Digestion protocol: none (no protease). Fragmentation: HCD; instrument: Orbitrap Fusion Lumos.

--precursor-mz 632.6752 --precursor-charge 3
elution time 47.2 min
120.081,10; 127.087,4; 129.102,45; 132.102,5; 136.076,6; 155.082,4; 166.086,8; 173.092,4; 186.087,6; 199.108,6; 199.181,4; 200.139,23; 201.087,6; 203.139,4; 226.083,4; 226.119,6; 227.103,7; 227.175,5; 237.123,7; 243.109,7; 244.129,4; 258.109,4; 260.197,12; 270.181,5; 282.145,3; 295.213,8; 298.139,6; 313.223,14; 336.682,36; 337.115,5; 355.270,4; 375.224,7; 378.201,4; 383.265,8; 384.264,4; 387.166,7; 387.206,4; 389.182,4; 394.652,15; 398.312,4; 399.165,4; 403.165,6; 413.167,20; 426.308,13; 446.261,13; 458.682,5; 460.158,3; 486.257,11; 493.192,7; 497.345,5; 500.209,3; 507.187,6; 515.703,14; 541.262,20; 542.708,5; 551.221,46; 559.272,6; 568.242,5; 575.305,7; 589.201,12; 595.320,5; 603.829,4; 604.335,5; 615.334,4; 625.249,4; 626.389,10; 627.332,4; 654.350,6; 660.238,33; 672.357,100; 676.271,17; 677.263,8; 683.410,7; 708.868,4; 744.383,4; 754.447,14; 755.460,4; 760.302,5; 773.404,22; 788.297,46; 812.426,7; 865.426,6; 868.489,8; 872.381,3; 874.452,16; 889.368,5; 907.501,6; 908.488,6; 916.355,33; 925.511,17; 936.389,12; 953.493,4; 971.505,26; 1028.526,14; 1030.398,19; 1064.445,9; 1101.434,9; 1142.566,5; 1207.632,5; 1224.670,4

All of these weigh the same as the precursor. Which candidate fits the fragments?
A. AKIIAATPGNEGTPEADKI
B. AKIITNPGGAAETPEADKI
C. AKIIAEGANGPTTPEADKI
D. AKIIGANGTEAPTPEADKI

Which one? C, AKIIAEGANGPTTPEADKI. b and y ions matched: 14 for A, 13 for B, 24 for C and 13 for D.

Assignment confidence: very high
Ion assignments:
m/z 132.102: y1
m/z 260.197: y2
m/z 375.224: y3
m/z 446.261: y4
m/z 575.305: y5
m/z 672.357: y6
m/z 336.682: y6(2+)
m/z 773.404: y7
m/z 387.206: y7(2+)
m/z 874.452: y8
m/z 971.505: y9
m/z 486.257: y9(2+)
m/z 1028.526: y10
m/z 1142.566: y11
m/z 200.139: b2
m/z 313.223: b3
m/z 426.308: b4
m/z 497.345: b5
m/z 626.389: b6
m/z 683.410: b7
m/z 754.447: b8
m/z 868.489: b9
m/z 925.511: b10
m/z 1224.670: b13
m/z 654.350: y6-H2O
m/z 378.201: y7-H2O(2+)
m/z 953.493: y9-H2O
m/z 295.213: b3-H2O
m/z 907.501: b10-H2O
m/z 908.488: b10-NH3
m/z 1207.632: b13-NH3
m/z 603.829: b13-H2O(2+)
m/z 398.312: a4
m/z 127.087: GP-CO internal
m/z 155.082: GP internal
m/z 173.092: AE-CO internal
m/z 186.087: AN internal
m/z 199.108: PT internal
m/z 199.181: II-CO internal
m/z 201.087: AE internal
m/z 227.103: PE internal
m/z 227.175: II internal
m/z 243.109: GAN internal
m/z 244.129: DK internal
m/z 258.109: AEG internal
m/z 298.139: PEA internal
m/z 355.270: KII internal
m/z 413.167: PEAD internal
m/z 541.262: PEADK internal
m/z 604.335: b13-H2O(2+) iso1